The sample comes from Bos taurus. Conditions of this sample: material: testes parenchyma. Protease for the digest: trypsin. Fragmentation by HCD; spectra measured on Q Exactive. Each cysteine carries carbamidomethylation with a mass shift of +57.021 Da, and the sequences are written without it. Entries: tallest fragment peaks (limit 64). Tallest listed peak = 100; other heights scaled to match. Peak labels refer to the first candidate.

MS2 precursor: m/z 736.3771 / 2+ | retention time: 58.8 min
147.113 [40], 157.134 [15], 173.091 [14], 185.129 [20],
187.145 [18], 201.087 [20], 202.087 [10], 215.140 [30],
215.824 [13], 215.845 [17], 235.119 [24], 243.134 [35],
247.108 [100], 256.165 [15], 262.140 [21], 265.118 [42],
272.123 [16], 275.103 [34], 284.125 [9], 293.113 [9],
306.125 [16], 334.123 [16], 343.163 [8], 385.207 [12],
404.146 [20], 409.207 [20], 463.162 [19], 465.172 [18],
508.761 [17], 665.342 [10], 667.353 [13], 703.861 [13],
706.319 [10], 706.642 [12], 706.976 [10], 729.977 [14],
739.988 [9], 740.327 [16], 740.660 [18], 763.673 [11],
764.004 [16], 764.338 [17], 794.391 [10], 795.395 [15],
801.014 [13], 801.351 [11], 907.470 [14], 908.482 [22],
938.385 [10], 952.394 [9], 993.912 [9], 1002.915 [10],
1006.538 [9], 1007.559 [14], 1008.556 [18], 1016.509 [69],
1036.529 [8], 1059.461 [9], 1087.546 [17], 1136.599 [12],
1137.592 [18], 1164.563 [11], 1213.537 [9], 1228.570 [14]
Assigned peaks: 1016.509 (y9), 147.113 (y1), 185.129 (b2), 508.761 (y9(2+)), 1087.546 (y10), 157.134 (a2), 256.165 (b3), 385.207 (b4)
Candidates:
- ALAEAPDVEAQMVK (90%)
Monoisotopic mass: 1470.7388 Da
Backbone bonds with an ion: 5 of 13
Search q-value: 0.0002
Source protein: Speckle targeted PIP5K1A-regulated poly(A) polymerase (TUT1, Q1JPD6)
Observed mass: 1470.740 Da
Order not shown by the fragments: A1-L2, P6-V13
Another precursor seems to contribute: M[Oxidation]WEVLESTTQTK (2+), giving 334.123 (b2), 463.162 (b3), 794.391 (y7), 907.470 (y8), 1006.538 (y9)